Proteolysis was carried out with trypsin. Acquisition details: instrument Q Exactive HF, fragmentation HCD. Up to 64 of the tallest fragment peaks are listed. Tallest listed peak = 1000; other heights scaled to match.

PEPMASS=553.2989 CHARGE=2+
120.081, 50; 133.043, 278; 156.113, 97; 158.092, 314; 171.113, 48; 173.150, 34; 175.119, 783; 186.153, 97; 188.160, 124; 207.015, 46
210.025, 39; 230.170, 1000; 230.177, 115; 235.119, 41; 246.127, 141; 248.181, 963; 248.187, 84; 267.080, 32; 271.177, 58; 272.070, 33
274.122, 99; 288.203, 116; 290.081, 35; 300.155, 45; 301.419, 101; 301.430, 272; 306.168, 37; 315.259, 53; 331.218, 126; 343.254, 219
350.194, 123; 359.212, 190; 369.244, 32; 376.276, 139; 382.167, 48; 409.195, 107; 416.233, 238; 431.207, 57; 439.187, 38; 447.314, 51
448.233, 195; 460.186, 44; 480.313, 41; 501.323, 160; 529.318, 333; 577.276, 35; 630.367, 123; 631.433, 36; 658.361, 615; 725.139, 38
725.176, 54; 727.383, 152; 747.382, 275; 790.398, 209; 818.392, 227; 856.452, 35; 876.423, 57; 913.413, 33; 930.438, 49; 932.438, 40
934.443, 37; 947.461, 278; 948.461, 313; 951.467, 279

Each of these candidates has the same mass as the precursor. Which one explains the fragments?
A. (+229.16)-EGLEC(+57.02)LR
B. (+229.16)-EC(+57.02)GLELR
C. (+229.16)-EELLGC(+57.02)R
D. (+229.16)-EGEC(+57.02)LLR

Result: A, (+229.16)-EGLEC(+57.02)LR.

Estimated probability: 99%
Fragment assignments:
m/z 133.043: imm. C(cam)
m/z 158.092: y1-NH3
m/z 175.119: y1
m/z 230.170: cleaved tag
m/z 271.177: y2-NH3
m/z 288.203: y2
m/z 300.155: int. GLE
m/z 331.218: a1
m/z 359.212: b1
m/z 416.233: b2
m/z 431.207: y3-NH3
m/z 448.233: y3
m/z 460.186: int. GLEC(+57.02)
m/z 501.323: a3
m/z 529.318: b3
m/z 577.276: y4
m/z 630.367: a4
m/z 658.361: b4
m/z 747.382: y6
m/z 790.398: a5
m/z 818.392: b5